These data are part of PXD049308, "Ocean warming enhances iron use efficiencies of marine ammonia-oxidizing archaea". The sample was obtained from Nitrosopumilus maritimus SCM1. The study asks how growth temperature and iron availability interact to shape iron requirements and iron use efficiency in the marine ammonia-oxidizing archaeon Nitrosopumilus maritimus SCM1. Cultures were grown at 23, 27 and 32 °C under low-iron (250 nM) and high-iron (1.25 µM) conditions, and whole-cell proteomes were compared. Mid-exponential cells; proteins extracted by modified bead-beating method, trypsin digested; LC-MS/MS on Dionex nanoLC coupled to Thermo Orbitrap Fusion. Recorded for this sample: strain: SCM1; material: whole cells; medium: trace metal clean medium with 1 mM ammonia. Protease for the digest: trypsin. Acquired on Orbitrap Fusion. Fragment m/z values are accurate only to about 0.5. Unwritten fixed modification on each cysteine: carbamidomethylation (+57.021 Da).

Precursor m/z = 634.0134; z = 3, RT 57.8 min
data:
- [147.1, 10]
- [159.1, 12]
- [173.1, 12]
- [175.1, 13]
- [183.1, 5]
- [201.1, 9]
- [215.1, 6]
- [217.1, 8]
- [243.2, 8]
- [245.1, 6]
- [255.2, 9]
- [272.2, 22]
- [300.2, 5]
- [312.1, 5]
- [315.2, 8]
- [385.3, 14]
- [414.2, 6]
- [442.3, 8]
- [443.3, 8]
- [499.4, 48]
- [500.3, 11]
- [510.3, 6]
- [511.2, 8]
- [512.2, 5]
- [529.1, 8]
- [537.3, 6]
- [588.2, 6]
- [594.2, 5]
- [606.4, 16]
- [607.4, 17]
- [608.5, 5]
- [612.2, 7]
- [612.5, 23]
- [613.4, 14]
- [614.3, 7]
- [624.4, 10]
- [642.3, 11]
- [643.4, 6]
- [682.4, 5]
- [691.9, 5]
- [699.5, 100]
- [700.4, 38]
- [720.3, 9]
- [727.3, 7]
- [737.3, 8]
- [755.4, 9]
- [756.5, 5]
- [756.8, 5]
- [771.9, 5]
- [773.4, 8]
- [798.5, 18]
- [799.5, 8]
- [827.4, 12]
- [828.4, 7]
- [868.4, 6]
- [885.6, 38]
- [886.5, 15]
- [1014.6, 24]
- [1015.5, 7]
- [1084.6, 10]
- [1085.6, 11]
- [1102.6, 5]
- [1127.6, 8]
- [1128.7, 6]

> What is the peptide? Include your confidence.
SSGPLSIMLESVSINLPR
Certainty: 0.99

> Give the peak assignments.
y2 at 272.2; y3 at 385.3; y4 at 499.4; y5 at 612.5; y6 at 699.5; y7 at 798.5; y8 at 885.6; y9 at 1014.6; y10 at 1127.6; b5 at 442.3; b7 at 642.3; b8 at 773.4; b11 at 1102.6; y2-NH3 at 255.2; y6-NH3 at 682.4; b6-H2O at 511.2; b7-H2O at 624.4; b8-H2O at 755.4; b11-H2O at 1084.6; a2 at 147.1; a5 at 414.2; b2 or y1 at 175.1; y4 M+1 at 500.3; b7 M+1 at 643.4; y6 M+1 at 700.4; b8-H2O M+1 at 756.5; y7 M+1 at 799.5; y10 M+1 at 1128.7

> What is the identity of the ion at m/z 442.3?
Identity of m/z 442.3: b5 - the first 5 residues (SSGPL), charge 1+.

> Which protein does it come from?
Regulatory protein ArsR (Nmar_1628, A9A646), residues 466 to 483.